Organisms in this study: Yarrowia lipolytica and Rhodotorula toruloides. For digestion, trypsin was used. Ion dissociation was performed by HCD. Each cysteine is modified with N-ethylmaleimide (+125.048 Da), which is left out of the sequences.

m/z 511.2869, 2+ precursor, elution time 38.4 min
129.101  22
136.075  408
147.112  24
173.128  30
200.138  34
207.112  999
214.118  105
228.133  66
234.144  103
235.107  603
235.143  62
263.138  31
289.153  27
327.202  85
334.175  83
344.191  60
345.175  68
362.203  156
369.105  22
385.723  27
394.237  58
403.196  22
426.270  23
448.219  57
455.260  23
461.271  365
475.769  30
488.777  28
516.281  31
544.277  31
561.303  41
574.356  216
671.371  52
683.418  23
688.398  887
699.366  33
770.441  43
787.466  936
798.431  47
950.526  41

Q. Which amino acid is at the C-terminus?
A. Lysine, written K.

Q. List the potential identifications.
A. AYVNIVQSK [confident, 99%]

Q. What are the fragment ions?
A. y1 +K 147.112, y2 +S 234.144, y3 +Q 362.203, y4 +V 461.271, y5 +I 574.356, y6 +N 688.398, y7 +V 787.466, y7 2+ 394.237, y8 +Y 950.526, y8 2+ 475.769, b2 +AY 235.107, b3 +V 334.175, b4 +N 448.219, b5 +I 561.303, y1-H2O 129.101, y3-H2O 344.191, y3-NH3 345.175, y6-NH3 671.371, y7-NH3 770.441, y7-NH3 2+ 385.723, b5-NH3 544.277, a2 207.112, int. NI-CO 200.138, int. VN 214.118, int. NI 228.133, int. YV-CO 235.143, int. YV 263.138, int. VNI 327.202, int. VNIV 426.270, int. NIVQ 455.260, Y immonium 136.075